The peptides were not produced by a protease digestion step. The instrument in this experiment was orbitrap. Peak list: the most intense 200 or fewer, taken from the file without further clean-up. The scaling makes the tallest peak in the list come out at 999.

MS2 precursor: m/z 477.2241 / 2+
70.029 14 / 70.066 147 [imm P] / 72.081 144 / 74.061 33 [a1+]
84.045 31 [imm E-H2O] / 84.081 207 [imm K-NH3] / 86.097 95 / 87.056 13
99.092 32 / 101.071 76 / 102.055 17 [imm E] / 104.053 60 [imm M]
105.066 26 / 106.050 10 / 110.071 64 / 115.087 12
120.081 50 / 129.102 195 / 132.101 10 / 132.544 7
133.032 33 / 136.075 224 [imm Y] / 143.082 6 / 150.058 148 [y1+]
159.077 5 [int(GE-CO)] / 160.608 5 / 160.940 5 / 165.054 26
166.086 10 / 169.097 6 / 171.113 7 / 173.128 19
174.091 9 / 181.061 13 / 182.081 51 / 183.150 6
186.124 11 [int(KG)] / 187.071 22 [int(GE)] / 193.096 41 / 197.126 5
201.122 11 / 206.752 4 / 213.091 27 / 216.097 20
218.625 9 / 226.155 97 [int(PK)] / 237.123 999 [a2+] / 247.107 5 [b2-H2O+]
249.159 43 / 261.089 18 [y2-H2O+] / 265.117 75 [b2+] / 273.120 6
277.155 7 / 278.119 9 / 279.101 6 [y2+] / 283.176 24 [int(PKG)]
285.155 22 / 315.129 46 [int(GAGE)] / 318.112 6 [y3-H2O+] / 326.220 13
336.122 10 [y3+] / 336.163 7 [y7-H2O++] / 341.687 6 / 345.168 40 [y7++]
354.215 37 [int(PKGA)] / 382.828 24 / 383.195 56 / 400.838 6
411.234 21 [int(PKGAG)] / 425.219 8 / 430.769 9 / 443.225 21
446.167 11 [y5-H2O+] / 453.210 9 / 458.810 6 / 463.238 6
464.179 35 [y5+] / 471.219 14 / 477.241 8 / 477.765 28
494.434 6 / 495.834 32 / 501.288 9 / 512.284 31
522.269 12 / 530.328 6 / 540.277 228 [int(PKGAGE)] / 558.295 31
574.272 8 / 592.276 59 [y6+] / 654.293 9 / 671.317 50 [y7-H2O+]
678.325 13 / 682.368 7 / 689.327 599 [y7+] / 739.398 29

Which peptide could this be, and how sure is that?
{"TYPKGAGEM": "99%"}